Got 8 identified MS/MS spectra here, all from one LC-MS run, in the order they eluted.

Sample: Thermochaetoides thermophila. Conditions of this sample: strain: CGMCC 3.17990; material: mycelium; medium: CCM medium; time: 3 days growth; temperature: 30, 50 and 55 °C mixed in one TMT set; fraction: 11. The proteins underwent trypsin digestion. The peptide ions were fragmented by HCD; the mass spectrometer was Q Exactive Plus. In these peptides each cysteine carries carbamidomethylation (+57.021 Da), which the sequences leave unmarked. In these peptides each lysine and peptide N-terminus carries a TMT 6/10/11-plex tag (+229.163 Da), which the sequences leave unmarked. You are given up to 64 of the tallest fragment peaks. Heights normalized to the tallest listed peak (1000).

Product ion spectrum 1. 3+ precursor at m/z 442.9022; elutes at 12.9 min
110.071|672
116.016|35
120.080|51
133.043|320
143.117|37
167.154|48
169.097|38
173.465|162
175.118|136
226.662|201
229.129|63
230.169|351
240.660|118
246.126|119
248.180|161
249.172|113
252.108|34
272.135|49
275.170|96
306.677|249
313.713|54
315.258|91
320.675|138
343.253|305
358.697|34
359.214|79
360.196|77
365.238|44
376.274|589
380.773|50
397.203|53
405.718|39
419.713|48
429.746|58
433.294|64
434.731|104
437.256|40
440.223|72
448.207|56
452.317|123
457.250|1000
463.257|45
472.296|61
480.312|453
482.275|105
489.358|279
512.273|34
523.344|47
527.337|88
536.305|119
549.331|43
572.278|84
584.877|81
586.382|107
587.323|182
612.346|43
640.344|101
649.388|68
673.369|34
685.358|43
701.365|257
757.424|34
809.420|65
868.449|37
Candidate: LHCLDPANR picked at isotope +2 - 0.90
Intensity explained: 51%
Backbone bonds with an ion: 7 of 8
Source protein: Putative rab guanyl-nucleotide exchange factor (CTHT_0000130, G0RXR6)
Peak annotations: 175.118 = y1; 360.196 = y3; 457.250 = y4; 229.129 = y4 2+; 572.278 = y5; 685.358 = y6; 343.253 = b1; 480.312 = b2; 240.660 = b2 2+; 640.344 = b3; 320.675 = b3 2+; 868.449 = b5; 434.731 = b5 2+; 272.135 = y2-NH3; 440.223 = y4-NH3; 315.258 = a1; 452.317 = a2; 612.346 = a3; 169.097 = internal PA; 110.071 = Imm-H; 133.043 = Imm-C(cam); 230.169 = cleaved tag

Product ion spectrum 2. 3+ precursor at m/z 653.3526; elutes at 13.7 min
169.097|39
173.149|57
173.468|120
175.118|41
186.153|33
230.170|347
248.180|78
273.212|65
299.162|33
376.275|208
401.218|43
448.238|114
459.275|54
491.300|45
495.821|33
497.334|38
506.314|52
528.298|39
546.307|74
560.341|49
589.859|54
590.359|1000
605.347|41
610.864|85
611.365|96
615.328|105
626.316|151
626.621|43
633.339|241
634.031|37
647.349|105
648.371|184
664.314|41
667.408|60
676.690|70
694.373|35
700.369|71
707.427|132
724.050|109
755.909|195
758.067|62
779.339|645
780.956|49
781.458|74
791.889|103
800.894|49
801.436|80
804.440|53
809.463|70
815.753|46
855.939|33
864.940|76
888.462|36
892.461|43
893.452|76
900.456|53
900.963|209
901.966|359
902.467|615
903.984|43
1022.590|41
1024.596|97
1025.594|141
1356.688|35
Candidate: W(diox)SEDPAYKDK - 0.90
Precursor error: -2.1 ppm
Intensity explained: 39%
Backbone bonds with an ion: 6 of 9
Source protein: Thioredoxin (CTHT_0037020, G0S7P1)
Peak annotations: 376.275 = y1; 491.300 = y2; 506.314 = y4 2+; 590.359 = y6 2+; 755.909 = y9 2+; 448.238 = b1; 664.314 = b3; 779.339 = b4; 791.889 = b9 2+; 647.349 = parent-H2O 3+; 804.440 = internal PAYKD; 230.170 = cleaved tag

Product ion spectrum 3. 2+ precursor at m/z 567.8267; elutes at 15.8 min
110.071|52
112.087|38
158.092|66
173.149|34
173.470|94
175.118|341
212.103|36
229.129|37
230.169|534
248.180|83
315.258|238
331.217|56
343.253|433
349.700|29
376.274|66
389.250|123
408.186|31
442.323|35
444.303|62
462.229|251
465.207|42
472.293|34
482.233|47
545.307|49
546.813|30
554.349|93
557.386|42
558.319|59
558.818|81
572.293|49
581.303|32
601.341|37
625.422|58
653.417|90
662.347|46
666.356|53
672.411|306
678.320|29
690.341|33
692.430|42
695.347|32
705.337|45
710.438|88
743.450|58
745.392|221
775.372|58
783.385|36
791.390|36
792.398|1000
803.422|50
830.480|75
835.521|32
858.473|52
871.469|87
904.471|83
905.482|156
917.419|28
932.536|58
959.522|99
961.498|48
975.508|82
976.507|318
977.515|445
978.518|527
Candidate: TILDASER picked at isotope +1 - 0.90
Intensity explained: 28%
Backbone bonds with an ion: 7 of 7
Source protein: Short-chain dehydrogenase/reductase 3 (CTHT_0053510, G0SDZ1)
Peak annotations: 175.118 = y1; 462.229 = y4; 690.341 = y6; 803.422 = y7; 331.217 = b1; 444.303 = b2; 557.386 = b3; 672.411 = b4; 743.450 = b5; 830.480 = b6; 959.522 = b7; 158.092 = y1-NH3; 558.319 = parent-H2O 2+; 112.087 = Imm-R-NH3; 230.169 = cleaved tag; 558.818 = parent-H2O 2+ isotope

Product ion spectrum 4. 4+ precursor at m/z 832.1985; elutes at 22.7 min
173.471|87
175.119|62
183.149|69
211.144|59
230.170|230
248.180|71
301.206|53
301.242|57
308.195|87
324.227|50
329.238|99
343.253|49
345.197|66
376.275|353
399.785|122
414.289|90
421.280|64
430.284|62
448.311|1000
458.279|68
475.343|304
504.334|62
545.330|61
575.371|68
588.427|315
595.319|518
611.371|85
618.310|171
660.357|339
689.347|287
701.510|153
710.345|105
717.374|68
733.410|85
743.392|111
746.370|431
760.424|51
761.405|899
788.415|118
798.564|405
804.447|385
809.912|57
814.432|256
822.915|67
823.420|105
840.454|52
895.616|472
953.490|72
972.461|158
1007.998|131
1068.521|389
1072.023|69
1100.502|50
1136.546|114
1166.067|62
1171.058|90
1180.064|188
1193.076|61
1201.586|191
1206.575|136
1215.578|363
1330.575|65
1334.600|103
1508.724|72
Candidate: DLCAGPEQDDAQQKQESAPPLLVK picked at isotope +1 - 0.99
Intensity explained: 55%
Backbone bonds with an ion: 17 of 23
Source protein: Multifunctional tryptophan biosynthesis protein (CTHT_0070860, G0SFH6)
Peak annotations: 376.275 = y1; 475.343 = y2; 588.427 = y3; 701.510 = y4; 798.564 = y5; 399.785 = y5 2+; 895.616 = y6; 448.311 = y6 2+; 345.197 = b1; 458.279 = b2; 618.310 = b3; 689.347 = b4; 746.370 = b5; 972.461 = b7; 1330.575 = b10; 1007.998 = b14 2+; 1072.023 = b15 2+; 1136.546 = b16 2+; 1180.064 = b17 2+; 1215.578 = b18 2+; 1171.058 = b17-H2O 2+; 1206.575 = b18-H2O 2+; 430.284 = a2; 183.149 = internal PL-CO; 211.144 = internal PL; 308.195 = internal PPL; 324.227 = internal PLL; 421.280 = internal PPLL; 230.170 = cleaved tag

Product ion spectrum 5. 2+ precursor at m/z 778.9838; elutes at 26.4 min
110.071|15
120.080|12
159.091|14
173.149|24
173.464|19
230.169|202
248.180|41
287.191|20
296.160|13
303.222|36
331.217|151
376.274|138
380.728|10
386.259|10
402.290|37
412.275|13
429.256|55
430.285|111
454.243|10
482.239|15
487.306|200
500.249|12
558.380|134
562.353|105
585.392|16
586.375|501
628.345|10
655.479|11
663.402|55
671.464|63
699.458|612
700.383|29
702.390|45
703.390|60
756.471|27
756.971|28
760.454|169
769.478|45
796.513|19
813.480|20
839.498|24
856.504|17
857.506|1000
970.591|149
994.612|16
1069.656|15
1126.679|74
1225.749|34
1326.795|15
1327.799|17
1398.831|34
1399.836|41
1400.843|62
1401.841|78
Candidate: TVGVLPPTWK picked at isotope +1 - 0.99
Intensity explained: 85%
Backbone bonds with an ion: 9 of 9
Source protein: 40S ribosomal protein S13-like protein (CTHT_0003530, G0RZM9)
Peak annotations: 376.274 = y1; 562.353 = y2; 663.402 = y3; 760.454 = y4; 857.506 = y5; 429.256 = y5 2+; 970.591 = y6; 1069.656 = y7; 1126.679 = y8; 1225.749 = y9; 331.217 = b1; 430.285 = b2; 487.306 = b3; 586.375 = b4; 699.458 = b5; 796.513 = b6; 994.612 = b8; 839.498 = y5-H2O; 412.275 = b2-H2O; 303.222 = a1; 402.290 = a2; 558.380 = a4; 671.464 = a5; 769.478 = parent-H2O 2+; 296.160 = internal PPT; 482.239 = internal PPTW; 159.091 = Imm-W; 230.169 = cleaved tag

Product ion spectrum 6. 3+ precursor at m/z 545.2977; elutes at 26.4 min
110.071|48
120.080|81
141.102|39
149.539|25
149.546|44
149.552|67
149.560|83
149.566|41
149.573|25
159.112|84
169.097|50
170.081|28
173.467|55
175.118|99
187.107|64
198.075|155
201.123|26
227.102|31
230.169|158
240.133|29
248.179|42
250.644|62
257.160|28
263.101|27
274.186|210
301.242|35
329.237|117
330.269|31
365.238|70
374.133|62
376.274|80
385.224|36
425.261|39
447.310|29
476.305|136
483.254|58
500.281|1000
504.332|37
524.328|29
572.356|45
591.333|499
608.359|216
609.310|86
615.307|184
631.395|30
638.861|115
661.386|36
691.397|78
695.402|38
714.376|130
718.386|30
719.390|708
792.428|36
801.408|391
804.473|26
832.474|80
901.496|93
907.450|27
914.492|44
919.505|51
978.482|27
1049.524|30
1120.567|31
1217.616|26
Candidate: VFDQLSVDPEVR picked at isotope +1 - 0.99
Intensity explained: 71%
Backbone bonds with an ion: 10 of 11
Source protein: Enoyl CoA hydratase-like protein (CTHT_0052590, G0SDQ2)
Peak annotations: 175.118 = y1; 274.186 = y2; 500.281 = y4; 250.644 = y4 2+; 615.307 = y5; 714.376 = y6; 801.408 = y7; 914.492 = y8; 329.237 = b1; 476.305 = b2; 591.333 = b3; 719.390 = b4; 832.474 = b5; 919.505 = b6; 257.160 = y2-NH3; 483.254 = y4-NH3; 901.496 = b6-H2O; 301.242 = a1; 691.397 = a4; 804.473 = a5; 159.112 = internal SV-CO; 169.097 = internal SV-H2O; 187.107 = internal SV; 201.123 = internal LS; 227.102 = internal PE; 263.101 = internal FD; 120.080 = Imm-F; 230.169 = cleaved tag

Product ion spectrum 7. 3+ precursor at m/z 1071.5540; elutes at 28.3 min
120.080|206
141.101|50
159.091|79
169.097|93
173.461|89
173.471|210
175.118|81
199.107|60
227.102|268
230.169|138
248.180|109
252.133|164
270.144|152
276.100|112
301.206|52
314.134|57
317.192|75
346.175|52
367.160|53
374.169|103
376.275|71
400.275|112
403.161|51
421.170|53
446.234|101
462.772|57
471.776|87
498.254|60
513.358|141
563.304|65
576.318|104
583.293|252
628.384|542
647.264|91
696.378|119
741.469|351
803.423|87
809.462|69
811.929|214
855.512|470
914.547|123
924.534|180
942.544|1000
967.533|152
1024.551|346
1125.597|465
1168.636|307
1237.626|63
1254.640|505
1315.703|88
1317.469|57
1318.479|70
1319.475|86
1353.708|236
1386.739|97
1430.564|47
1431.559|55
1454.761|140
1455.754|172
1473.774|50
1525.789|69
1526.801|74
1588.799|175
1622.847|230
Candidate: AVLDINSPEFASDPATVETGGTLLHEAAR picked at isotope +2 - 0.99
Intensity explained: 85%
Backbone bonds with an ion: 25 of 28
Source protein: Putative oxysterol-binding protein (CTHT_0014900, G0S1U9)
Peak annotations: 175.118 = y1; 317.192 = y3; 446.234 = y4; 583.293 = y5; 696.378 = y6; 809.462 = y7; 967.533 = y9; 1024.551 = y10; 1125.597 = y11; 563.304 = y11 2+; 1254.640 = y12; 1353.708 = y13; 1454.761 = y14; 1525.789 = y15; 1622.847 = y16; 811.929 = y16 2+; 301.206 = b1; 400.275 = b2; 513.358 = b3; 628.384 = b4; 741.469 = b5; 855.512 = b6; 942.544 = b7; 1168.636 = b9; 1315.703 = b10; 1386.739 = b11; 1473.774 = b12; 1588.799 = b13; 924.534 = b7-H2O; 914.547 = a7; 141.101 = internal PA-CO; 169.097 = internal PA; 199.107 = internal PE-CO; 227.102 = internal PE; 252.133 = internal PAT-H2O; 270.144 = internal PAT; 314.134 = internal SPE; 374.169 = internal PEF; 421.170 = internal FASD; 498.254 = internal PATVE; 647.264 = internal PEFASD; 120.080 = Imm-F; 230.169 = cleaved tag; 1455.754 = y14 isotope; 1526.801 = y15 isotope

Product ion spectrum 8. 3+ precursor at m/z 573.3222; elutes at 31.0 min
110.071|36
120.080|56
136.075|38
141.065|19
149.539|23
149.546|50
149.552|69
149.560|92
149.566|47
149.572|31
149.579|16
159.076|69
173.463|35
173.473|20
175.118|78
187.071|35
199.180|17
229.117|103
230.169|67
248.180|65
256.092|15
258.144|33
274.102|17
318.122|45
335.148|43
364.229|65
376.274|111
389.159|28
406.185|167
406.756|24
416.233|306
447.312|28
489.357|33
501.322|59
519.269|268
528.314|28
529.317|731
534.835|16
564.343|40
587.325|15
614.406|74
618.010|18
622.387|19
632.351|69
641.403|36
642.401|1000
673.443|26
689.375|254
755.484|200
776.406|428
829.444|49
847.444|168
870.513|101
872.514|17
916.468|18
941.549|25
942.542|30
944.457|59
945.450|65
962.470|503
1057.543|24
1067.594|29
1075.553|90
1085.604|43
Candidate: ADIIIN(deam)ASGLLACR picked at isotope +1 - 0.90
Intensity explained: 82%
Backbone bonds with an ion: 12 of 13
Source protein: D-amino-acid oxidase-like protein (CTHT_0037050, G0S7P3)
Peak annotations: 175.118 = y1; 335.148 = y2; 406.185 = y3; 519.269 = y4; 632.351 = y5; 689.375 = y6; 776.406 = y7; 847.444 = y8; 962.470 = y9; 1075.553 = y10; 416.233 = b2; 529.317 = b3; 642.401 = b4; 755.484 = b5; 870.513 = b6; 941.549 = b7; 1085.604 = b9; 318.122 = y2-NH3; 389.159 = y3-NH3; 944.457 = y9-H2O; 945.450 = y9-NH3; 1057.543 = y10-H2O; 1067.594 = b9-H2O; 501.322 = a3; 614.406 = a4; 141.065 = internal AS-H2O; 159.076 = internal AS; 187.071 = internal N(deam)A; 229.117 = internal DI; 256.092 = internal N(deam)AS-H2O; 258.144 = internal SGL; 274.102 = internal N(deam)AS; 230.169 = cleaved tag